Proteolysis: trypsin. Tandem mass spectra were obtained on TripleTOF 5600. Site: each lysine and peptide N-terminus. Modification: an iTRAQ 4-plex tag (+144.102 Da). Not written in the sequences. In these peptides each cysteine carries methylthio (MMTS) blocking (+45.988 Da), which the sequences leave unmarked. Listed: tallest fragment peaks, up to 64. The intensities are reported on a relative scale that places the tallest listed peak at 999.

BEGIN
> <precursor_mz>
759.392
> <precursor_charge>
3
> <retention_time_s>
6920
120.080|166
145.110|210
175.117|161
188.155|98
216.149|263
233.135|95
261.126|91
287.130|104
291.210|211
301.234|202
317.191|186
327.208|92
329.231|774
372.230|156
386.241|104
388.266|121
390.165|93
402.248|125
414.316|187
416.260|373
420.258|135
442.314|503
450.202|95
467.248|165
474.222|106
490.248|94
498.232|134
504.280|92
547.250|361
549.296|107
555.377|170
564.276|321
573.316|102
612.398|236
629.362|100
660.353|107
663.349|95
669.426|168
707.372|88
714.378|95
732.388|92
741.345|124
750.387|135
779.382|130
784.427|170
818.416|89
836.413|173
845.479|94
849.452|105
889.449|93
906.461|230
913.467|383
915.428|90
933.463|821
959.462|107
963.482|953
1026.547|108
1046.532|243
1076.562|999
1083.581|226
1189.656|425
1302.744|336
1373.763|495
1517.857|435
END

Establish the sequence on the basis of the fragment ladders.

Precursor neutral mass is 2275.154 Da (m/z 759.392, charge state 3+).

y series, reading in from the C-terminus, initial value water plus a proton (19.018):
y1 291.210: +272.192 = K(+144.10)
y2 420.258: +129.048 = E
y3 549.296: +129.038 = E
y5 779.382: +230.086 = a mass that would fit E + T
y6 836.413: +57.031 = G
y7 933.463: +97.050 = P
y8 1046.532: +113.069 = L/I
Final y -> MH+: 1229.63 = a stretch of undetermined residues

b series, reading in from the N-terminus, initial value a proton (1.007):
b1 216.149: +215.142 = A with the terminal +144.10
b2 317.191: +101.042 = T
b3 416.260: +99.069 = V
b ion 784.427: +368.167 = a stretch of undetermined residues
b ion 913.467: +129.040 = E
b ion 1026.547: +113.080 = L/I
b ion 1083.581: +57.034 = G

The complement of y 1046.532 lies 147.06 from b 1083.581: F

So far the sequence reads ATV<368.167>ELGFLPG<230.086>EEK, with masses in place of the unread parts. Each L may be isoleucine.

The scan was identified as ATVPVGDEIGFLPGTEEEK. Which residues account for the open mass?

368.167 Da is PVGD, whose residues add up to 368.170.
230.086 Da is TE, whose residues add up to 230.090.
The whole peptide comes to 2275.183 Da, against 2275.154 measured.

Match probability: 99%
Peak labels: y7 933.463, b8 913.467, b3 416.260, b1 216.149, y8 1046.532, b10 1083.581, y1 291.210, intact tag 145.110, b2 317.191, y6 836.413, b7 784.427, immonium F 120.080, y2 420.258, y5 779.382, y2-H2O 402.248, a3 388.266, b9 1026.547, y3 549.296, y6-H2O 818.416